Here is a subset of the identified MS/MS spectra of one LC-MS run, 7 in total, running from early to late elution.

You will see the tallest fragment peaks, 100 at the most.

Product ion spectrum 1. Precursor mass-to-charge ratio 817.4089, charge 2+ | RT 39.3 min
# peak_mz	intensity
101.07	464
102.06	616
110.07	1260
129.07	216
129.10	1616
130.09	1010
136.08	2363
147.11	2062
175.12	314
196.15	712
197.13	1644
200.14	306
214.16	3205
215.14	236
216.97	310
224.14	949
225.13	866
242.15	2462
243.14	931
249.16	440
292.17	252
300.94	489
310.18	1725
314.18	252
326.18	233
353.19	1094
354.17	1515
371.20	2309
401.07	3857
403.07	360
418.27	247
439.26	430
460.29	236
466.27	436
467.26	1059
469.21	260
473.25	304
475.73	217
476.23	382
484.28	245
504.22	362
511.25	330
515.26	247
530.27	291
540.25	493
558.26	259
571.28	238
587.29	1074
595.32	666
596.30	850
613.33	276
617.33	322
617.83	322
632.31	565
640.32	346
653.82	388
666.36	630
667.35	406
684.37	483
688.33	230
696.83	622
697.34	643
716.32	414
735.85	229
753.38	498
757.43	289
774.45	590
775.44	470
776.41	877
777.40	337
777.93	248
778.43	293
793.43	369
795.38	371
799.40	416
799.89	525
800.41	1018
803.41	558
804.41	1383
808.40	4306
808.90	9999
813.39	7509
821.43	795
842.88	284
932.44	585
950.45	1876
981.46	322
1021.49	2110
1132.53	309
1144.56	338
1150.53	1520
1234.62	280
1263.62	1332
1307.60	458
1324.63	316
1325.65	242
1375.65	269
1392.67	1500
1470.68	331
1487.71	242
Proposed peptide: QLELEAHPEGGYYK [almost certain, 99%]
Explained peaks: prec-NH3(2+) (808.90); y_7 (813.39); prec-H2O(2+) (808.40); a_2 (214.16); b_2 (242.15); imm Y (136.08); b_3 (371.20); y_9 (1021.49); y_1 (147.11); y_8 (950.45); y_2 (310.18); y_1-H2O (129.10); y_10 (1150.53); b_3-NH3 (354.17); y_12 (1392.67); b_7-NH3 (804.41); y_11 (1263.62); imm H (110.07); b_3-H2O (353.19); y_5 (587.29); b_4-NH3 (467.26); y_1-NH3 (130.09); b_2-H2O (224.14); internal LE (243.14); b_2-NH3 (225.13); b_5-NH3 (596.30); b_7 (821.43); b_5-H2O (595.32); y_12(2+) iso1 (697.34); b_6-H2O (666.36); y_12(2+) (696.83); imm E (102.06); y_8-H2O (932.44); y_11(2+) (632.31); b_7-H2O (803.41); y_13(2+) (753.38); b_6 (684.37); a_1 (101.07); b_12-NH3 (1307.60); b_4-H2O (466.27); b_12-H2O(2+) (653.82); y_7-H2O (795.38); a_7 (793.43); internal PEGGY (504.22); b_13-NH3 (1470.68); y_9(2+) (511.25); b_12 (1324.63); y_3 (473.25); y_4 (530.27); b_5 (613.33); y_2-H2O (292.17); internal LEA (314.18); b_9-H2O(2+) (515.26); b_4 (484.28); b_13 (1487.71); internal LE-CO (215.14); y_8(2+) (475.73)

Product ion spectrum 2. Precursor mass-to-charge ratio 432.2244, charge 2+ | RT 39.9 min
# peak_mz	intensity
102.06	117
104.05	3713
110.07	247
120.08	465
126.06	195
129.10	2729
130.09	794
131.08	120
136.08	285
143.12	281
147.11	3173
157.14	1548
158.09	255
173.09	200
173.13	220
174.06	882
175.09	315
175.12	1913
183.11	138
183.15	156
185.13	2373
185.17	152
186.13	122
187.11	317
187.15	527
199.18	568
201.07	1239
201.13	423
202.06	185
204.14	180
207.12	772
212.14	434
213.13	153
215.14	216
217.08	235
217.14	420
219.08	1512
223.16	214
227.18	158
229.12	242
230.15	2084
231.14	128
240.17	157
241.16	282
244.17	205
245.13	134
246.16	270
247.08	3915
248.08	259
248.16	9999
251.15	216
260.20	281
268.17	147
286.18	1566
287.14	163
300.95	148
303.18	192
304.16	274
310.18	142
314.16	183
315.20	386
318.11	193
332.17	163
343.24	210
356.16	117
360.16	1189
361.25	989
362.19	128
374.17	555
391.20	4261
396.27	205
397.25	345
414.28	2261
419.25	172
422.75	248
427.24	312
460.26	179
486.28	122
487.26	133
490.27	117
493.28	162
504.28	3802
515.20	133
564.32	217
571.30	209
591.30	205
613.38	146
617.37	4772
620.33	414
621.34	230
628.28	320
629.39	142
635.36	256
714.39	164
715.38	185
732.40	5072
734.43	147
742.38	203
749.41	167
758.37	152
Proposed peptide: MDLISER [almost certain, 99%]
Explained peaks: y_6 (732.40); y_5 (617.37); y_3 (391.20); b_2 (247.08); y_4 (504.28); imm M (104.05); y_1 (175.12); a_2 (219.08); b_3 (360.16); internal LI-CO (199.18); y_3-NH3 (374.17); internal IS (201.13); y_2 (304.16); y_1-NH3 (158.09); internal DL (229.12); internal SE (217.08); internal IS-CO (173.13); y_6-H2O (714.39); y_2-NH3 (287.14); a_3 (332.17); internal LI (227.18); internal IS-H2O (183.11); y_4-NH3 (487.26); y_4-H2O (486.28); imm E (102.06)

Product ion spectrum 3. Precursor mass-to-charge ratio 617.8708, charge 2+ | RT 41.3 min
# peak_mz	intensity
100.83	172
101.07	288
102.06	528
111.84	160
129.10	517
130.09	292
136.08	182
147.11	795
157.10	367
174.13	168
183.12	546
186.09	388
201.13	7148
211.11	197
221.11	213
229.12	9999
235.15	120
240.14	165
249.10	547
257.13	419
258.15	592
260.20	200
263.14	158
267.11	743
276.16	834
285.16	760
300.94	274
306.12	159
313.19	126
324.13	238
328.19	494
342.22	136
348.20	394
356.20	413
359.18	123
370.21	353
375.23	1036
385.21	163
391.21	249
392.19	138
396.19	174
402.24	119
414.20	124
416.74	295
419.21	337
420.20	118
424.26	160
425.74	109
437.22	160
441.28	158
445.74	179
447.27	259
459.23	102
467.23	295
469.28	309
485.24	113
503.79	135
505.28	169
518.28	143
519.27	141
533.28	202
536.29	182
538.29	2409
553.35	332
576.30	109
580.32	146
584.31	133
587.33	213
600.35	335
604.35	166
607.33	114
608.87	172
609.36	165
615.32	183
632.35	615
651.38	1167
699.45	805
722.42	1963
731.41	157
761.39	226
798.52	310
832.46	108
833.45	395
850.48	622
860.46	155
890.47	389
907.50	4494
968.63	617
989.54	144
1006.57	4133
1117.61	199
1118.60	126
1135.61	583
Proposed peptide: EHGIVPQTIIK [highly likely, 90%]
Explained peaks: y_6 (699.45); y_1 (147.11); b_2 (267.11); y_9 (968.63); b_2-H2O (249.10); a_1 (102.06); y_1-H2O (129.10); b_4-H2O (419.21); y_10(2+) (553.35); y_7 (798.52); y_1-NH3 (130.09); imm Q (101.07); b_3 (324.13); y_2 (260.20); b_5 (536.29); prec-H2O(2+) (608.87); prec-NH3(2+) (609.36); b_4 (437.22); b_3-H2O (306.12); b_5-H2O (518.28)
Likely also present: VEVGQAIYVEK (2+, m/z 617.85): b_2 (229.12); y_2 (276.16); b_3 (328.19); y_3 (375.23); b_4 (385.21); y_4 (538.29); b_6 (584.31); y_5 (651.38); y_6 (722.42); y_7 (850.48); b_8 (860.46); y_8 (907.50); y_9 (1006.57); y_10 (1135.61)

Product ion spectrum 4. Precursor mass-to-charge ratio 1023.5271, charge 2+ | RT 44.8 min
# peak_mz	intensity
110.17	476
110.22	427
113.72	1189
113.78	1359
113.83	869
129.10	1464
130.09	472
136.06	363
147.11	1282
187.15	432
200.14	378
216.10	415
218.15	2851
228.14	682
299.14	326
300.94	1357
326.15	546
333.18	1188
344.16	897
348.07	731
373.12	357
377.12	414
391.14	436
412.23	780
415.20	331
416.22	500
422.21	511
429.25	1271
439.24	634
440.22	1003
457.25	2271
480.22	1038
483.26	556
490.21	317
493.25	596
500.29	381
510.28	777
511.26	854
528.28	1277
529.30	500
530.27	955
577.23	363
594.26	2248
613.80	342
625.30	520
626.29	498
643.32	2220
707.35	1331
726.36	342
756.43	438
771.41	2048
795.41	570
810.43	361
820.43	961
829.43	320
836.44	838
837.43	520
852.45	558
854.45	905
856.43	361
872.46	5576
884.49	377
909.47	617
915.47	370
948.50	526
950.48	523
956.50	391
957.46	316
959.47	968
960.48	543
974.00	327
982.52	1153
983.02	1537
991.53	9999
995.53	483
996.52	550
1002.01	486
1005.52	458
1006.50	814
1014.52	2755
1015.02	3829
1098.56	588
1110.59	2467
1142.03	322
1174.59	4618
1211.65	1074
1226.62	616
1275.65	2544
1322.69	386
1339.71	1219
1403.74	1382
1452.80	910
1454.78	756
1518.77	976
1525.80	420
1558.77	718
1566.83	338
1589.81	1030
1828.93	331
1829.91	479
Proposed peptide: AGTNLADKTPEQLLNM[Oxidation]DAK [almost certain, 99%]
Explained peaks: prec-CH4SO(2+) (991.53); b_9 (872.46); y_10 (1174.59); prec-NH3(2+) (1015.02); y_2 (218.15); prec-H2O(2+) (1014.52); y_11 (1275.65); y_10-CH4SO (1110.59); b_5 (457.25); y_5 (594.26); b_7 (643.32); b_8 (771.41); y_1-H2O (129.10); y_12 (1403.74); y_6 (707.35); y_1 (147.11); b_6 (528.28); a_5 (429.25); b_13 (1339.71); y_3 (333.18); y_11-CH4SO (1211.65); y_4 (480.22); y_14 (1589.81); b_5-NH3 (440.22); y_13 (1518.77); y_7 (820.43); y_9-H2O(2+) (530.27); b_14 (1452.80); b_9-H2O (854.45); b_4 (344.16); b_6-NH3 (511.26); b_6-H2O (510.28); internal NL (228.14); b_5-H2O (439.24); b_12 (1226.62); b_11 (1098.56); y_14(2+) (795.41); b_4-H2O (326.15); y_8 (948.50); y_17-H2O(2+) (950.48); b_7-H2O (625.30); y_4-CH4SO (416.22); b_7-NH3 (626.29); y_1-NH3 (130.09); y_7-CH4SO (756.43); y_14-CH4SO (1525.80); internal TN (216.10); internal NM[Oxidation]D (377.12); a_6 (500.29); y_2-H2O (200.14); y_8-CH4SO (884.49); y_5-NH3 (577.23); b_15 (1566.83); internal LNM[Oxidation]D (490.21)

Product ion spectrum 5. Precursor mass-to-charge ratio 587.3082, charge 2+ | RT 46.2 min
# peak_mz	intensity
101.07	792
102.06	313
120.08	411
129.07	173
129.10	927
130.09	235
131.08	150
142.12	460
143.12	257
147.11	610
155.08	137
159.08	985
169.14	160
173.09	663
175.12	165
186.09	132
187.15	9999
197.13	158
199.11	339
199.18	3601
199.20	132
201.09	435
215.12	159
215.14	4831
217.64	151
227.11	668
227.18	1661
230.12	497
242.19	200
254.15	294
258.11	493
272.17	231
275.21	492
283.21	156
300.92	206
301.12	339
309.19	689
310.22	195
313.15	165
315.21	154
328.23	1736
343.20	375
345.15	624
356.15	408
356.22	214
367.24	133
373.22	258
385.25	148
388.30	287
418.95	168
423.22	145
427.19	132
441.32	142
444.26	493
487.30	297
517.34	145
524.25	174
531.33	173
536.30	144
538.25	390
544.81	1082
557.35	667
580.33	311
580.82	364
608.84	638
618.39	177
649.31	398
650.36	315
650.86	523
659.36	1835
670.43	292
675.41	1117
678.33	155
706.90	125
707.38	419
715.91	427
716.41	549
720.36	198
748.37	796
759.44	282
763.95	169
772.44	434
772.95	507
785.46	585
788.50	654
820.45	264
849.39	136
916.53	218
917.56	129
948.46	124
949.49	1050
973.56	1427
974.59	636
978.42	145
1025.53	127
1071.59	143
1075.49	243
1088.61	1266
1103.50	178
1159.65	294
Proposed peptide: AEGMDILATPR [highly likely, 90%]
Explained peaks: y_5 (557.35); a_2 (173.09); y_7 (785.46); a_3 (230.12); b_3 (258.11); y_4 (444.26); b_2 (201.09); imm E (102.06); y_6 (670.43); y_3 (373.22); y_1 (175.12)

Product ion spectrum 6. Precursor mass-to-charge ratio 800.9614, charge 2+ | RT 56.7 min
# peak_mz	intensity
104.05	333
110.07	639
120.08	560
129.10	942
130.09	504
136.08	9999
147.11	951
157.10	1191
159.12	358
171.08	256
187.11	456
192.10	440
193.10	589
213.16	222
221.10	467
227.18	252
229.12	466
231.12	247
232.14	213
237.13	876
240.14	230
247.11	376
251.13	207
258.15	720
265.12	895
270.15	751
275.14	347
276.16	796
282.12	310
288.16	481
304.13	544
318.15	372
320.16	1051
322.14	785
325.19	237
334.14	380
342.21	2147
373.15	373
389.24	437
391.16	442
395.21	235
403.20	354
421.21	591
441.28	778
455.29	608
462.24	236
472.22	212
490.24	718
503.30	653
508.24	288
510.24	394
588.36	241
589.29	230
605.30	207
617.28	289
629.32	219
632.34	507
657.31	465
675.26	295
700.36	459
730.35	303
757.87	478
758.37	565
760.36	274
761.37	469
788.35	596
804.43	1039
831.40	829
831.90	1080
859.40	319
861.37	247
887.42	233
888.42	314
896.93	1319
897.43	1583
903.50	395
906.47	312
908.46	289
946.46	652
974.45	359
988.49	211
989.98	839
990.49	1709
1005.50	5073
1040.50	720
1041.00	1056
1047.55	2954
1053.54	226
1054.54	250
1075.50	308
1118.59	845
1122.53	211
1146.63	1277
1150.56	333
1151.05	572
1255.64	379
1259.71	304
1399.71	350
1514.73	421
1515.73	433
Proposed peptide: IDILVGSVSEATALGR [highly likely, 90%]
Explained peaks: y_11 (1047.55); b_3 (342.21); y_12 (1146.63); y_8 (804.43); b_4 (455.29); b_2 (229.12); y_9 (903.50); y_13 (1259.71); y_6 (588.36); y_2 (232.14)
Likely also present: VGYTSVMFDGSHLPFEENLEK (3+, m/z 800.39): y_1 (147.11); b_2 (157.10); y_2 (276.16); b_3 (320.16); y_3 (389.24); b_4 (421.21); b_5 (508.24); y_5 (632.34); y_8 (1005.50); y_9 (1118.59); y_10 (1255.64); y_12 (1399.71); y_13 (1514.73)

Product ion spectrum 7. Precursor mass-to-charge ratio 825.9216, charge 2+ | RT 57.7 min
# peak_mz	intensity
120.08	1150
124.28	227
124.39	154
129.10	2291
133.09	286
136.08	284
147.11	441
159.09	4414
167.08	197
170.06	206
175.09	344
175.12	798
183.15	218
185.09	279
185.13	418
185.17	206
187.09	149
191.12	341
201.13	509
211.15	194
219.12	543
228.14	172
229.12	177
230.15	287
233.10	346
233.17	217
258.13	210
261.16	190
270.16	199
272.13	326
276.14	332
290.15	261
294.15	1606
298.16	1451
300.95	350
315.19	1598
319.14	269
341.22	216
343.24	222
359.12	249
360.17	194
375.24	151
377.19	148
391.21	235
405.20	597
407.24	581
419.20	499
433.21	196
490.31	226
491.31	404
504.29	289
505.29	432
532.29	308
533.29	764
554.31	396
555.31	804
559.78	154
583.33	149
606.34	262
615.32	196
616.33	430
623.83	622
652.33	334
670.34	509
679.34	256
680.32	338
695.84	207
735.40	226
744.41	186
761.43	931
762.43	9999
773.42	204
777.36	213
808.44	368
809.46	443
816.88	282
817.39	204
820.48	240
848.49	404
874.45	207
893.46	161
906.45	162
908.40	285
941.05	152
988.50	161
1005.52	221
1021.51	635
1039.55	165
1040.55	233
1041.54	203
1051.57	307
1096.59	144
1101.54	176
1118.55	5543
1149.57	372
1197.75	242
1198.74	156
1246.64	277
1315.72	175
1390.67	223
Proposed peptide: FAWKPLMNIMEDR [almost certain, 99%]
Explained peaks: y_9 (1118.55); imm W (159.09); imm F (120.08); y_1 (175.12); b_4 (533.29); y_10(2+) (623.83); b_3 (405.20); b_2 (219.12); y_3 (419.20); a_2 (191.12); y_10 (1246.64); y_2 (290.15); y_6 (777.36); y_10-NH3(2+) (615.32); y_9(2+) (559.78)

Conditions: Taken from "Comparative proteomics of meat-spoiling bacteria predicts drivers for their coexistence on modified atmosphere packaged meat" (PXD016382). The sample: material: bacterial cells; medium: meat simulation medium; time: exponential growth phase. The peptides come from proteins digested with trypsin. Fragmentation: HCD; instrument: Q Exactive HF-X.